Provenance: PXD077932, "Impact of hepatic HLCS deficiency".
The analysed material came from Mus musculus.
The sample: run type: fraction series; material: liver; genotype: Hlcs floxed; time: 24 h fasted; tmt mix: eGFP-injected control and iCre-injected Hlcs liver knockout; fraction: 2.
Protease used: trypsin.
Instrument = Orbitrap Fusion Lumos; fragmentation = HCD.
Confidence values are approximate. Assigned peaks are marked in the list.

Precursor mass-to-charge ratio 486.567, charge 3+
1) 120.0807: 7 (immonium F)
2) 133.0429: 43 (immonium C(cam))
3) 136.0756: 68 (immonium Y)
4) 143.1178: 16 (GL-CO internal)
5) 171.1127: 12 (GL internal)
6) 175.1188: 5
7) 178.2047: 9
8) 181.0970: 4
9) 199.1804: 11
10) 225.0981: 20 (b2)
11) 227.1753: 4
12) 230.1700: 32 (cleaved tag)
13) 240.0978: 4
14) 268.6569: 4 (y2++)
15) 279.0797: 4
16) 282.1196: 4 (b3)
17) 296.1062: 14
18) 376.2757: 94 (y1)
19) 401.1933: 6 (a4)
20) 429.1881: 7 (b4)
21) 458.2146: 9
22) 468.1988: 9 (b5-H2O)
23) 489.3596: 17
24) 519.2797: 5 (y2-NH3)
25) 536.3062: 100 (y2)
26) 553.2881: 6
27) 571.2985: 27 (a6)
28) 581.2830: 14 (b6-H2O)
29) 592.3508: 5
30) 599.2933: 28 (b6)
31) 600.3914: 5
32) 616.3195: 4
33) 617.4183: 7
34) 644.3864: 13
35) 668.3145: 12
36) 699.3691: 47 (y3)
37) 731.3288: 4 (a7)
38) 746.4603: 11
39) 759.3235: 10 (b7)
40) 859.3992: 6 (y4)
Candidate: HSGFGLC[+57.0215]YC[+57.0215]K[+229.1629] [99%]
Modified residues: carbamidomethylation on C7, carbamidomethylation on C9 and a TMT 6/10/11-plex tag on K10
Elemental formula: C61[13C]4H97N16[15N]O17S2
Calculated mass: 1456.6794 Da
Matched intensity: 80%
Cleavages seen: 7 of 9
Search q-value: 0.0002
Species: Mus musculus
Observed mass: 1456.679 Da
Order not fixed by the main ion series: H1-S2, G5-L6